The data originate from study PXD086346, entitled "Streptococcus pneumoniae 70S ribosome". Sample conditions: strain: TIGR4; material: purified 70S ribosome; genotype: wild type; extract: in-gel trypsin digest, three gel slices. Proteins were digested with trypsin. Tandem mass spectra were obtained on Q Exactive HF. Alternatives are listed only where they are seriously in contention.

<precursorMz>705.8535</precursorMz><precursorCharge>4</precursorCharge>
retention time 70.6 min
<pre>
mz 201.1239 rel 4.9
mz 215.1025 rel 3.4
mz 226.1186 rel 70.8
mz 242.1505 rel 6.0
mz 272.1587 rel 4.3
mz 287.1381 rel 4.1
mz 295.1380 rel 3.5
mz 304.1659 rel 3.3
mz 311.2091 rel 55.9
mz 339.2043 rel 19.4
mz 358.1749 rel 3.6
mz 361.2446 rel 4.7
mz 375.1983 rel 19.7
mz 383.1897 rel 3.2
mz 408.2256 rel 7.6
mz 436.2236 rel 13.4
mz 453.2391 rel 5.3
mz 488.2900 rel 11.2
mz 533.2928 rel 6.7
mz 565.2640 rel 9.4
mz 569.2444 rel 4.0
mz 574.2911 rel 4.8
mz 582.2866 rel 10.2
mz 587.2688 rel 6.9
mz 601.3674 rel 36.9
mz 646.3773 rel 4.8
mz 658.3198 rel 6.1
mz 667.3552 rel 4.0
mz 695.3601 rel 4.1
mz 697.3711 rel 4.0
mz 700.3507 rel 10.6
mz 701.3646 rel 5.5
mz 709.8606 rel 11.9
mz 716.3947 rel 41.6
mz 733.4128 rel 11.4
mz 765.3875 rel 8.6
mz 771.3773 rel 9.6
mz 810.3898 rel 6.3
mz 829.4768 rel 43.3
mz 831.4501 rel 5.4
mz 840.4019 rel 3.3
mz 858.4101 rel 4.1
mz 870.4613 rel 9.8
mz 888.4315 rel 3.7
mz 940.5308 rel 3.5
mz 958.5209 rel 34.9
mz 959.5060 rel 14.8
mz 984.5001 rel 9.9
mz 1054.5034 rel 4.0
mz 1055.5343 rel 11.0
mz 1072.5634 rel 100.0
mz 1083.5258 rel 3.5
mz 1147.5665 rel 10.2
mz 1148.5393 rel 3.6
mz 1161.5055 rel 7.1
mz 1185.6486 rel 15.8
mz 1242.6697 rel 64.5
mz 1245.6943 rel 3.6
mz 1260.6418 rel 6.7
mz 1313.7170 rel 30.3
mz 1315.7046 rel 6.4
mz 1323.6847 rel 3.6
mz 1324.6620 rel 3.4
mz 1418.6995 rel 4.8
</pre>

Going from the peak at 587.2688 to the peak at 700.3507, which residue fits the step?
Gap of 113.0819 observed, consistent with residue mass 113.0841 for leucine or isoleucine (L/I).

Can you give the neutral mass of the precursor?
2819.385 Da, i.e. (m/z − 1.00728) × 4.

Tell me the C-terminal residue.
Lysine, symbol K.

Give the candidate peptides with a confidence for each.
VDDKEIASSTDLQSALYNHSIGDTIK
Confidence: firm, 99%
Close rivals: none

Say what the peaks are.
361.2446 → y(3)+
533.2928 → y(5)+
646.3773 → y(6)+
733.4128 → y(7)+
870.4613 → y(8)+
984.5001 → y(9)+
1147.5665 → y(10)+
574.2911 → y(10)++
383.1897 → y(10)+++
1260.6418 → y(11)+
1418.6995 → y(13)+
709.8606 → y(13)++
215.1025 → b(2)+
587.2688 → b(5)+
700.3507 → b(6)+
771.3773 → b(7)+
858.4101 → b(8)+
1161.5055 → b(11)+
716.3947 → y(7)-NH3+
1242.6697 → y(11)-H2O+
701.3646 → y(13)-NH3++
765.3875 → y(14)-NH3++
569.2444 → b(5)-H2O+
840.4019 → b(8)-H2O+
272.1587 → int. IAS

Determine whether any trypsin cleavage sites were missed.
1, after K4.